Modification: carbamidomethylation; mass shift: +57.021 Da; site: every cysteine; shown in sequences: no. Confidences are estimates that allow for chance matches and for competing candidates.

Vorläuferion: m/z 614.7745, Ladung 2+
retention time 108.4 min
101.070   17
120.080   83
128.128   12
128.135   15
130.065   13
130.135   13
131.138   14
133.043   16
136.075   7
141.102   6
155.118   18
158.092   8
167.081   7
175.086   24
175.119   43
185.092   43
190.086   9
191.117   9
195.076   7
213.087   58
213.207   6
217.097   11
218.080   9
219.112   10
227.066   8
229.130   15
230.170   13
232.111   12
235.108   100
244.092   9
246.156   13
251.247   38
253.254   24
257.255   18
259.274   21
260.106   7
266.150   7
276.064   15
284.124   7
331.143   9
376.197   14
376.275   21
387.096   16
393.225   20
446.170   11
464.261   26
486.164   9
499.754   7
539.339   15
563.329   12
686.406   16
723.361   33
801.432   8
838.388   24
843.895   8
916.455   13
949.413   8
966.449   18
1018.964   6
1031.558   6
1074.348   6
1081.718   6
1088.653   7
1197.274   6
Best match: DFQDCVAFAR [confident, 99%]
Modified residues: only the fixed ones | Molecular formula: C53H77N15O17S | Error: +0.2 ppm | Cleavages seen: 8 of 9 | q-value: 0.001 | Protein's organism: Mytilus galloprovincialis | Precursor neutral mass: 1227.534 Da | Residues whose order the peaks leave open: D1-F2
Assignments: 101.070 = imm(Q), 120.080 = imm(F), 133.043 = imm(C(cam)), 158.092 = y(1)-NH3, 175.119 = y(1), 229.130 = y(2)-NH3, 235.108 = a(2), 246.156 = y(2), 331.143 = int(CVA), 376.197 = y(3)-NH3, 393.225 = y(3), 446.170 = int(DCVA), 464.261 = y(4), 563.329 = y(5), 723.361 = y(6), 838.388 = y(7), 949.413 = y(8)-NH3, 966.449 = y(8)

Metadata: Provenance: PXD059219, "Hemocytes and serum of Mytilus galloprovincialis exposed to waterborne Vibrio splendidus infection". The biological source of the sample is Mytilus galloprovincialis. Mediterranean mussels were challenged with waterborne Vibrio splendidus for 24 hours and hemolymph proteomes were compared with unchallenged controls. Hemocytes and serum were analysed separately, each as a TMT 10-plex of 5 control and 5 infected pools, fractionated into 8 high-pH fractions. Hemolymph pools centrifuged into hemocytes and serum; urea/thiourea/CHAPS lysis, acetone precipitation, TCEP/IAA, trypsin digestion; TMT-10plex labelling (5 control, 5 infected), high-pH reversed-phase fractionation into 8 fractions; nanoLC-MS/MS on LTQ-Orbitrap Elite. The digestion used trypsin. Analysis was carried out on LTQ Orbitrap Elite.